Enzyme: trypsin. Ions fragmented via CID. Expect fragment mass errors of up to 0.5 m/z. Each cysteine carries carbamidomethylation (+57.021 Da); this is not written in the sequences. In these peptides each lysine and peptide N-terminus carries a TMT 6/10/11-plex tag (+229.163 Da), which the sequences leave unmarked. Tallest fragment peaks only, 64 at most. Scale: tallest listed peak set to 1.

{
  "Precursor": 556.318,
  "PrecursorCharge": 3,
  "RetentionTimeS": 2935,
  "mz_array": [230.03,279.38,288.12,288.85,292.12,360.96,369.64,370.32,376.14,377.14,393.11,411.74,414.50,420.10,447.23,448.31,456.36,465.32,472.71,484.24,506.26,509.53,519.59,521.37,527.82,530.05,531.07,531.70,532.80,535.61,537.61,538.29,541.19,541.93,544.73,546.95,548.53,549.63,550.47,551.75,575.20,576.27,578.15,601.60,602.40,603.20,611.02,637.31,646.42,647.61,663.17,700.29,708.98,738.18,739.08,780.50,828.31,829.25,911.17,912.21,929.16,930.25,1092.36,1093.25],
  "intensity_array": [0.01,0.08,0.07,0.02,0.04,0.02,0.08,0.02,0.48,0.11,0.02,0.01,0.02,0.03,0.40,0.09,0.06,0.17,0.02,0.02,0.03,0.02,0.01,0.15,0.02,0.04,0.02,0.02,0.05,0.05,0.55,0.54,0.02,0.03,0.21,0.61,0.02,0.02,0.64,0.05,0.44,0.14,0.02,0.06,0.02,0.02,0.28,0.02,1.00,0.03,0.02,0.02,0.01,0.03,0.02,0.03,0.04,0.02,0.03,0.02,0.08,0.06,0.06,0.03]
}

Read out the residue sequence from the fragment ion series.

The 3+ precursor ion, m/z 556.318, has neutral mass 1665.932 Da.

y series | from C-terminus | start H2O + H+ (19.018):
y1 376.14: +357.12 = K(+229.16)
y2 447.23: +71.09 = A
y3 575.20: +127.97 = Q
y4 738.18: +162.98 = Y
Intact peptide (MH+) less the final y ion: 928.76 = a gap of unknown composition

The b ladder begins at 1.007 (a proton) and is read from the N-terminus:
b(n) 700.29: +699.28 = possibly K(+229.16) + L/I, after taking off the terminal +229.16
b(n) 828.31: +128.02 = Q
b(n) 929.16: +100.85 = T
b(n) 1092.36: +163.20 = Y
Remainder from the last b ion to MH+ minus water: 556.57 = a gap of unknown composition

Putting the steps together: <699.28>QTYQAK. This is not a full sequence.

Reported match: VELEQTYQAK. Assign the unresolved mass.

Gap 699.28 -> [+229.1629]-VELE (699.401)
Calculated mass 1665.934 Da; observed 1665.932 Da.

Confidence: confident, 99%
Interpreted peaks:
646.42  b9²⁺
550.47  precursor-H2O³⁺
546.95  b7²⁺
537.61  b7-H2O²⁺
376.14  y1
575.20  y3
447.23  y2
611.02  b8²⁺
465.32  b6²⁺
576.27  y3 M+1
377.14  y1 M+1
448.31  y2 M+1
929.16  b6
369.64  y4²⁺
288.12  y3²⁺
930.25  b6 M+1
1092.36  b7
828.31  b5
420.10  y5²⁺
1093.25  b7 M+1
738.18  y4
829.25  b5 M+1
700.29  b4